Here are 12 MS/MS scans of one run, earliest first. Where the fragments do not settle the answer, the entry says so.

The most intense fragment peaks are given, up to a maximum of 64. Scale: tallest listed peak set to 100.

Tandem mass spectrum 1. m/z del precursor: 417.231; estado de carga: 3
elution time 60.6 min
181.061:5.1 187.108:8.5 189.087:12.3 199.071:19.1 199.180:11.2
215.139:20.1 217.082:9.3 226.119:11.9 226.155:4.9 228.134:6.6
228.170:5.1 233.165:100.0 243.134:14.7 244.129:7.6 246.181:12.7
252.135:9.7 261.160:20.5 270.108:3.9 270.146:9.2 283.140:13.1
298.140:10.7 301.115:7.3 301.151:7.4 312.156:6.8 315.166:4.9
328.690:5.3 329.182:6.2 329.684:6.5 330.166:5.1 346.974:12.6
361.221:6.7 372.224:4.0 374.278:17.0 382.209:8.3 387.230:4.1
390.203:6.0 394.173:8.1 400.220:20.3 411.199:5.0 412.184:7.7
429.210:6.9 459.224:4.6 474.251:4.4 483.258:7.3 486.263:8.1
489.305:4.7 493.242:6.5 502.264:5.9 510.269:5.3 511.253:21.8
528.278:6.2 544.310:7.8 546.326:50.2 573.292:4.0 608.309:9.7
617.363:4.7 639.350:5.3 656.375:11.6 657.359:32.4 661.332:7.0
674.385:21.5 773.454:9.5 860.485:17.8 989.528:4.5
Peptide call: FIESVQGDKVK
Estimated confidence: very high
Theoretical neutral mass: 1248.6714 Da
Cleavages seen: 8 of 10
Neutral mass: 1248.671 Da
Stretches of unproven order: F1-I2, V10-K11
Labelled peaks: 246.181 y2; 374.278 y3; 489.305 y4; 546.326 y5; 674.385 y6; 773.454 y7; 387.230 y7^2; 860.485 y8; 989.528 y9; 261.160 b2; 390.203 b3; 228.170 y2-H2O; 656.375 y6-H2O; 657.359 y6-NH3; 328.690 y6-H2O^2; 329.182 y6-NH3^2; 486.263 y9-H2O^2; 459.224 b4-H2O; 233.165 a2; 187.108 SV internal; 189.087 ES-CO internal; 199.071 ES-H2O internal; 215.139 IE-CO internal; 217.082 ES internal; 228.134 VQ internal; 243.134 IE internal; 244.129 DK internal; 301.115 QGD internal; 301.151 GDK internal; 312.156 IES-H2O internal; 315.166 SVQ internal; 330.166 IES internal; 400.220 GDKV internal; 429.210 QGDK internal

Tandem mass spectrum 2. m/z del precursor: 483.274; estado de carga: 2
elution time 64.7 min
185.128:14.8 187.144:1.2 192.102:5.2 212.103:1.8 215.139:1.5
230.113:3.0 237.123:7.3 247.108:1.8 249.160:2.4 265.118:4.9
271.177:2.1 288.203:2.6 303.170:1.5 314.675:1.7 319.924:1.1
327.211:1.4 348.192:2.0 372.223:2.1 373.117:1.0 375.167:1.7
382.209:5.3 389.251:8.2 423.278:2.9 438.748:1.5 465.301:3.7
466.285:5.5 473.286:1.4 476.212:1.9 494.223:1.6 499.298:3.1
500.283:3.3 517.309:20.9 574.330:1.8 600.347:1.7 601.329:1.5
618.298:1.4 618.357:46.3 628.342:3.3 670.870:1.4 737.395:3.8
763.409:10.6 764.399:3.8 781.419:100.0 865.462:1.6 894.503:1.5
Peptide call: AIYTQTIR
Estimated confidence: very high
Theoretical neutral mass: 964.5342 Da
Cleavages seen: 6 of 7
Neutral mass: 964.533 Da
Stretches of unproven order: I7-R8
Labelled peaks: 288.203 y2; 389.251 y3; 517.309 y4; 618.357 y5; 781.419 y6; 894.503 y7; 185.128 b2; 348.192 b3; 271.177 y2-NH3; 372.223 y3-NH3; 499.298 y4-H2O; 500.283 y4-NH3; 600.347 y5-H2O; 601.329 y5-NH3; 763.409 y6-H2O; 764.399 y6-NH3; 382.209 y6-H2O^2; 438.748 y7-H2O^2; 187.144 TI-CO internal; 212.103 TQ-H2O internal; 215.139 TI internal; 230.113 TQ internal; 237.123 YT-CO internal; 247.108 YT-H2O internal; 265.118 YT internal; 494.223 YTQT internal

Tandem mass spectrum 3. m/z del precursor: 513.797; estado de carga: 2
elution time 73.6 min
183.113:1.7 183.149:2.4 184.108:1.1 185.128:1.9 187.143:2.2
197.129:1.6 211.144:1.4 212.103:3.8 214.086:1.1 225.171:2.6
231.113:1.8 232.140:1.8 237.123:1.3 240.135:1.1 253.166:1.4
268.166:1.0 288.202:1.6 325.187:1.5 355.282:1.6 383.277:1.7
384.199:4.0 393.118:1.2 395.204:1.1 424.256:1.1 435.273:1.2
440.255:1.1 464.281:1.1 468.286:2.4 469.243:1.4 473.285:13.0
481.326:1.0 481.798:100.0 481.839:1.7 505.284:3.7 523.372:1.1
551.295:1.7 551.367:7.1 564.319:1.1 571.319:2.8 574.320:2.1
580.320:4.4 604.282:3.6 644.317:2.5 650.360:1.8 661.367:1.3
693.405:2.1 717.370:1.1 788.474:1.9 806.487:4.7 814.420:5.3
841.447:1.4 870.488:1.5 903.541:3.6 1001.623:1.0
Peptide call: RLLPAPM[Oxidation]GR
Estimated confidence: high
Theoretical neutral mass: 1025.5804 Da
Cleavages seen: 4 of 8
Neutral mass: 1025.579 Da
Stretches of unproven order: P4-A5, P6-M7, G8-R9
Labelled peaks: 232.140 y2; 644.317 y6; 870.488 y8; 383.277 b3; 551.367 b5; 580.320 y6-CH4SO; 693.405 y7-CH4SO; 806.487 y8-CH4SO; 253.166 b2-NH3; 788.474 b8-CH4SO; 355.282 a3; 523.372 a5; 481.798 prec-CH4SO^2; 505.284 prec-NH3^2

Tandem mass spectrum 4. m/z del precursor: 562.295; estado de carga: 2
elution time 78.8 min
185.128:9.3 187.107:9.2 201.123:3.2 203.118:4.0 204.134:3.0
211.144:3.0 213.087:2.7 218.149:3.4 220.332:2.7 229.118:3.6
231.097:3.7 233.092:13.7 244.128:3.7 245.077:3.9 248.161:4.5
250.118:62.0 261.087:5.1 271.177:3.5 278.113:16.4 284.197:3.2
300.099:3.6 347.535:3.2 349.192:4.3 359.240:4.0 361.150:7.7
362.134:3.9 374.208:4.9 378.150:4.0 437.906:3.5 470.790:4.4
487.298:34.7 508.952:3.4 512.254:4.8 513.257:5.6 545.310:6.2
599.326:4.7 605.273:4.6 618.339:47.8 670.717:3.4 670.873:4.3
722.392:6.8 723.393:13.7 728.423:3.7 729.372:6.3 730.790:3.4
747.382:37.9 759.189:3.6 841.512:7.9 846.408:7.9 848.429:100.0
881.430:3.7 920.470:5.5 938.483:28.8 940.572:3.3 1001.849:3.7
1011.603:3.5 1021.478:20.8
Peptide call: SVGGTPIYMAK
Estimated confidence: high
Theoretical neutral mass: 1122.5743 Da
Cleavages seen: 6 of 10
Neutral mass: 1122.575 Da
Stretches of unproven order: S1-V2, G4-T5, P6-I7, A10-K11
Labelled peaks: 218.149 y2; 349.192 y3; 512.254 y4; 722.392 y6; 187.107 b2; 244.128 b3; 201.123 y2-NH3; 920.470 y9-NH3
Probably co-isolated: NYTEMGAALR, charge 2, m/z 563.27; its peaks: 278.113 b2; 359.240 y3; 487.298 y5; 618.339 y6; 747.382 y7; 848.429 y8

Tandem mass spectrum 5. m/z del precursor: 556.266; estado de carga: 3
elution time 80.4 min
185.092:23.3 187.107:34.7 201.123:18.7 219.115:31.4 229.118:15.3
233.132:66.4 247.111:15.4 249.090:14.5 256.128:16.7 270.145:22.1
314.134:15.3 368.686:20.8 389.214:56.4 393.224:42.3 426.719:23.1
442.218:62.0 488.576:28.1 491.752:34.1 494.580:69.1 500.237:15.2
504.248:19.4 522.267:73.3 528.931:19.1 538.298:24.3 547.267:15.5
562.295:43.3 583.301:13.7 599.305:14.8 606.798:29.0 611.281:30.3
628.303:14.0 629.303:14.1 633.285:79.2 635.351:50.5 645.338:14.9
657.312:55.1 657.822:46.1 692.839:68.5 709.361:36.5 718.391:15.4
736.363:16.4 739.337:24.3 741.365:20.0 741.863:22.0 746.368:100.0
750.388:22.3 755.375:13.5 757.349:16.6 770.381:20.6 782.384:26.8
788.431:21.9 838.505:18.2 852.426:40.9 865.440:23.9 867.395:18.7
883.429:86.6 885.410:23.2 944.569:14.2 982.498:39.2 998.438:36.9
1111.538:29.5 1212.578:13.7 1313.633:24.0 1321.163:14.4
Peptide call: EDIRDQQM[Oxidation]IEAFR
Estimated confidence: high
Theoretical neutral mass: 1665.7781 Da
Cleavages seen: 5 of 12
Neutral mass: 1665.776 Da
Stretches of unproven order: E1-Q6, A11-R13
Labelled peaks: 393.224 y3; 522.267 y4; 635.351 y5; 782.384 y6; 757.349 b6; 885.410 b7; 718.391 y6-CH4SO; 611.281 b5-H2O; 739.337 b6-H2O; 867.395 b7-H2O
Probably co-isolated: VSPATTEVHIEDVDR, charge 3, m/z 556.61; its peaks: 187.107 b2; 389.214 y3; 633.285 y5; 746.368 y6; 883.429 y7; 982.498 y8; 1111.538 y9; 1212.578 y10; 1313.633 y11

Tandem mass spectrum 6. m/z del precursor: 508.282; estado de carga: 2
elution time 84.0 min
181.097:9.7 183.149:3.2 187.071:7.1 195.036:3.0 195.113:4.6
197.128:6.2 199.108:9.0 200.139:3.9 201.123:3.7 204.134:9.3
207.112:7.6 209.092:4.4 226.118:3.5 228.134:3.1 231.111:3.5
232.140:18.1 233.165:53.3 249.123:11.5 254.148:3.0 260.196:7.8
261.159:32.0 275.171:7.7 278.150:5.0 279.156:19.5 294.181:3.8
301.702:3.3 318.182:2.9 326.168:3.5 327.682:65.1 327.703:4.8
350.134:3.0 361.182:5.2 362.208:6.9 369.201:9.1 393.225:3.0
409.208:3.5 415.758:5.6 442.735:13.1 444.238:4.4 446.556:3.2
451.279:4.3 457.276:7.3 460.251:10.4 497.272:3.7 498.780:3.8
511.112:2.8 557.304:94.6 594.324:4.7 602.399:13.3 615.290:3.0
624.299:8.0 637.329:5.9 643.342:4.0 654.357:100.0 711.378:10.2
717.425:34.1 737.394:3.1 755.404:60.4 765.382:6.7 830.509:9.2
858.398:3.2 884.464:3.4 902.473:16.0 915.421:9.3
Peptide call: IFTPPVEGR
Estimated confidence: very high
Theoretical neutral mass: 1014.5498 Da
Cleavages seen: 7 of 8
Neutral mass: 1014.549 Da
Stretches of unproven order: G8-R9
Labelled peaks: 232.140 y2; 361.182 y3; 460.251 y4; 557.304 y5; 279.156 y5^2; 654.357 y6; 327.682 y6^2; 755.404 y7; 902.473 y8; 261.159 b2; 362.208 b3; 637.329 y6-NH3; 737.394 y7-H2O; 369.201 y7-H2O^2; 884.464 y8-H2O; 442.735 y8-H2O^2; 233.165 a2; 181.097 TP-H2O internal; 187.071 EG internal; 195.113 PP internal; 197.128 PV internal; 199.108 TP internal; 231.111 FT-H2O internal; 249.123 FT internal; 294.181 PPV internal
Probably co-isolated: VGSFSFDAGK, charge 2, m/z 507.75; its peaks: 204.134 y2; 275.171 y3; 624.299 y6; 858.398 y8; 915.421 y9

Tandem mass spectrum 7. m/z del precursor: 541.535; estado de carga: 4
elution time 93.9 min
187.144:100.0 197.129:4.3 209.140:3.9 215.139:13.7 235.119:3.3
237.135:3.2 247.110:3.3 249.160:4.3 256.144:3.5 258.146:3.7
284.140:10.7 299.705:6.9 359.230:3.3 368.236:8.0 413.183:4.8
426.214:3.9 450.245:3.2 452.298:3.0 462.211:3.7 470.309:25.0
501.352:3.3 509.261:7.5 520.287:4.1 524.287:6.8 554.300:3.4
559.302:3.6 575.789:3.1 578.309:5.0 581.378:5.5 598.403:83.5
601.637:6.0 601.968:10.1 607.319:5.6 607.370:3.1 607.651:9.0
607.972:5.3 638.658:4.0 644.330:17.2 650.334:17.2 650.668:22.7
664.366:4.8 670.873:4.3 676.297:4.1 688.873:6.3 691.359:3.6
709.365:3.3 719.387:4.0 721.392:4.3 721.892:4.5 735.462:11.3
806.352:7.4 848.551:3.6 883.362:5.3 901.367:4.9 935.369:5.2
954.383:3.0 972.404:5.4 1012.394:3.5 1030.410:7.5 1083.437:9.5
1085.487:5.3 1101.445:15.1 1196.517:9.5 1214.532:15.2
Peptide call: TIESGPHTYEEALHPVVRK
Estimated confidence: very high
Theoretical neutral mass: 2162.1120 Da
Cleavages seen: 10 of 18
Neutral mass: 2162.111 Da
Stretches of unproven order: T1-I2, P6-H7, Y9-A12, V16-K19
Labelled peaks: 501.352 y4; 598.403 y5; 299.705 y5^2; 735.462 y6; 368.236 y6^2; 848.551 y7; 670.873 y11^2; 721.392 y12^2; 559.302 y14^3; 578.309 y15^3; 607.319 y16^3; 650.334 y17^3; 215.139 b2; 581.378 y5-NH3; 197.129 b2-H2O; 187.144 a2; 235.119 PH internal; 452.298 PVVR internal; 607.651 y16^3 13C; 650.668 y17^3 13C; 721.892 y12^2 13C

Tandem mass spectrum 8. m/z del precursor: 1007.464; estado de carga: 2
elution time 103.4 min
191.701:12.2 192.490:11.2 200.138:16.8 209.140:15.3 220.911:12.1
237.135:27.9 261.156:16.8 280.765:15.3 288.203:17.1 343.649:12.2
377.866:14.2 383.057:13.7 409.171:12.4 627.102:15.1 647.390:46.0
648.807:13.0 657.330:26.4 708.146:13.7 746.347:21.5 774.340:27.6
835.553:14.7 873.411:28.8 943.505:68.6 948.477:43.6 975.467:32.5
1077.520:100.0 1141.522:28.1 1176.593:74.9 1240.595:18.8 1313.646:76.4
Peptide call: YSGTEVHVEGEDYLIM[Oxidation]R
Estimated confidence: low
Neutral mass: 2012.913 Da
Labelled peaks: 1141.522 y9; 1240.595 y10; 409.171 b4; 774.340 b7; 873.411 b8; 647.390 y5-CH4SO; 948.477 y8-CH4SO; 1077.520 y9-CH4SO; 1176.593 y10-CH4SO; 1313.646 y11-CH4SO; 746.347 a7; 975.467 prec-CH4SO^2

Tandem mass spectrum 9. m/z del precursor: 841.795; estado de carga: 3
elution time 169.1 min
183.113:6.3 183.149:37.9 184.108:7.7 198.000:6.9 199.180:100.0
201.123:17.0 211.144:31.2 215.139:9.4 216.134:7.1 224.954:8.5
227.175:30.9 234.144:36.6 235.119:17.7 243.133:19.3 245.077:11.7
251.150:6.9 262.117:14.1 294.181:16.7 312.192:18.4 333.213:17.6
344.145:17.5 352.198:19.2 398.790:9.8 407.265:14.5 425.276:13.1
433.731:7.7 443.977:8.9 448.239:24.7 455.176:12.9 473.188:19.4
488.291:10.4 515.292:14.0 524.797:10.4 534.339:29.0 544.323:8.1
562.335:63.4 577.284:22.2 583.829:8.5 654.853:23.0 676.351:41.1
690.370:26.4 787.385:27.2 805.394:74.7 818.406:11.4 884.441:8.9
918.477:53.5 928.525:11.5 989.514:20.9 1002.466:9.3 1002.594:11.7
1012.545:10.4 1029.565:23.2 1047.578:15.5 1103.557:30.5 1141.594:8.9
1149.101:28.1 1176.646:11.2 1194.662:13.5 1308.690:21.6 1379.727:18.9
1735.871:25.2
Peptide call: ILPLTLHPSLSTFNAIEVEDVSK
Estimated confidence: high
Theoretical neutral mass: 2522.3632 Da
Cleavages seen: 11 of 22
Neutral mass: 2522.363 Da
Stretches of unproven order: P3-H7, P8-F13, S22-K23
Labelled peaks: 234.144 y2; 333.213 y3; 448.239 y4; 577.284 y5; 676.351 y6; 805.394 y7; 918.477 y8; 989.514 y9; 1103.557 y10; 1735.871 y16; 1149.101 y21^2; 227.175 b2; 216.134 y2-H2O; 787.385 y7-H2O; 534.339 b10-H2O^2; 1029.565 b19-H2O^2; 199.180 a2; 183.113 SL-H2O internal; 183.149 LP-CO internal; 201.123 SL internal; 211.144 LP internal; 215.139 LT internal; 235.119 HP internal; 243.133 IE internal; 245.077 ED internal; 251.150 LH internal; 262.117 FN internal; 294.181 PLT-H2O internal; 312.192 PLT internal; 344.145 VED internal; 352.198 TLH internal; 425.276 LPLT internal; 473.188 EVED internal; 562.335 PLTLH internal

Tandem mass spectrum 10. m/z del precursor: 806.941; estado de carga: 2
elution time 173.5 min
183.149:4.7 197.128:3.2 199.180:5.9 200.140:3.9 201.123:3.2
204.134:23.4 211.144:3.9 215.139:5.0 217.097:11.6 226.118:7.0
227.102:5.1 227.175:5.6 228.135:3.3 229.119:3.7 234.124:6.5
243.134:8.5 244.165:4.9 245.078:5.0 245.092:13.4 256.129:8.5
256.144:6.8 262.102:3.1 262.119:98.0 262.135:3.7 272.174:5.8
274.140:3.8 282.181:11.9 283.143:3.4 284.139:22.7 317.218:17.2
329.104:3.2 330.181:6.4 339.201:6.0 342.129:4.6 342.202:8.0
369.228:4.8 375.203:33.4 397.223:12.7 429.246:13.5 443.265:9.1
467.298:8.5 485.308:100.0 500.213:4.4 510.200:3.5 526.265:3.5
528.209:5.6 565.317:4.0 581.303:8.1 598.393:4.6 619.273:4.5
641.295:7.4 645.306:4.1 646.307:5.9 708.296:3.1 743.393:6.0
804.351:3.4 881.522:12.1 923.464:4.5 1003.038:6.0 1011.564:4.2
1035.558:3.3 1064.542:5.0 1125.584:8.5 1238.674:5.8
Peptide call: FNLIDEPWIPAIGK
Estimated confidence: very high
Theoretical neutral mass: 1611.8661 Da
Cleavages seen: 8 of 13
Neutral mass: 1611.867 Da
Stretches of unproven order: F1-N2, D5-E6, P7-W8, P10-A11, G13-K14
Labelled peaks: 204.134 y2; 317.218 y3; 485.308 y5; 598.393 y6; 881.522 y8; 1125.584 y10; 1238.674 y11; 262.119 b2; 375.203 b3; 245.092 b2-NH3; 234.124 a2; 183.149 IP-CO internal; 199.180 LI-CO internal; 200.140 NL-CO internal; 201.123 ID-CO internal; 211.144 IP internal; 227.102 EP internal; 227.175 LI internal; 228.135 NL internal; 229.119 ID internal; 245.078 DE internal; 256.144 PW-CO internal; 282.181 IPA internal; 284.139 PW internal; 339.201 PAIG internal; 342.129 DEP internal; 342.202 LID internal; 397.223 PWI internal; 526.265 EPWI internal; 528.209 DEPW internal; 565.317 PWIPA internal

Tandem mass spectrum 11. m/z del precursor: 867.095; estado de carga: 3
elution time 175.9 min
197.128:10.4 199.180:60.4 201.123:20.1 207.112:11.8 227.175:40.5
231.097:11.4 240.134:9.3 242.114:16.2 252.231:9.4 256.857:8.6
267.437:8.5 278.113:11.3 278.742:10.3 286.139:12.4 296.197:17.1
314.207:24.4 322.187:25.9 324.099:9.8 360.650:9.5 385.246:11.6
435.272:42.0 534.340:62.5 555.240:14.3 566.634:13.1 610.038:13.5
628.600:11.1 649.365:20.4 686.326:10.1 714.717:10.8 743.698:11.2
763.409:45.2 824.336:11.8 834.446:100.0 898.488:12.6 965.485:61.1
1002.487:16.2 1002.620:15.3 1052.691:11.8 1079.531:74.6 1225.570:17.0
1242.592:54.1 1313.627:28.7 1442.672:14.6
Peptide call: ILSIADEGVSATEAYNMANDVLFR
Estimated confidence: very high
Theoretical neutral mass: 2598.2636 Da
Cleavages seen: 14 of 23
Neutral mass: 2598.263 Da
Stretches of unproven order: I4-V9, S10-T12, F23-R24
Labelled peaks: 322.187 y2; 435.272 y3; 534.340 y4; 649.365 y5; 763.409 y6; 834.446 y7; 965.485 y8; 1079.531 y9; 1242.592 y10; 1313.627 y11; 1442.672 y12; 227.175 b2; 314.207 b3; 898.488 b9; 1225.570 y10-NH3; 296.197 b3-H2O; 199.180 a2; 201.123 LS internal; 231.097 TE internal; 278.113 YN internal; 286.139 EGV internal; 385.246 LSIA internal

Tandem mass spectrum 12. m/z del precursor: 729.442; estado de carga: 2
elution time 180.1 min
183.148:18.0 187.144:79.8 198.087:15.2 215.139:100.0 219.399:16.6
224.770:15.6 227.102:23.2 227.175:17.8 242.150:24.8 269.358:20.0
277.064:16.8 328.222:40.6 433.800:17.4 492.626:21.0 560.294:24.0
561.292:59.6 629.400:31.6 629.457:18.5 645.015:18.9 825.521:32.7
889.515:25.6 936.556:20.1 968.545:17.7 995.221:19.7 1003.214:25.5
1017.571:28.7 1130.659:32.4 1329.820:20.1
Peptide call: TILLQM[Oxidation]IANAIIK
Estimated confidence: high
Theoretical neutral mass: 1456.8687 Da
Cleavages seen: 5 of 12
Neutral mass: 1456.869 Da
Stretches of unproven order: T1-I2, M6-I7, A8-K13
Labelled peaks: 629.400 y6; 889.515 y8; 1017.571 y9; 1130.659 y10; 215.139 b2; 328.222 b3; 825.521 y8-CH4SO; 187.144 a2; 227.175 IL internal; 242.150 LQ internal

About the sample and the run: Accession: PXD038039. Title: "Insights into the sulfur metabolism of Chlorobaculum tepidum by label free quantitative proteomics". The sample comes from Chlorobaculum tepidum TLS. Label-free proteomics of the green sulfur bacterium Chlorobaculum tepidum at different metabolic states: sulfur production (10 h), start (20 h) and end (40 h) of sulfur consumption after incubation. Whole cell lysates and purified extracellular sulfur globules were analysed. Experimental condition: material: whole cell lysate; time: 40 hours post incubation. Cleaved with trypsin. Fragment ions were generated by HCD.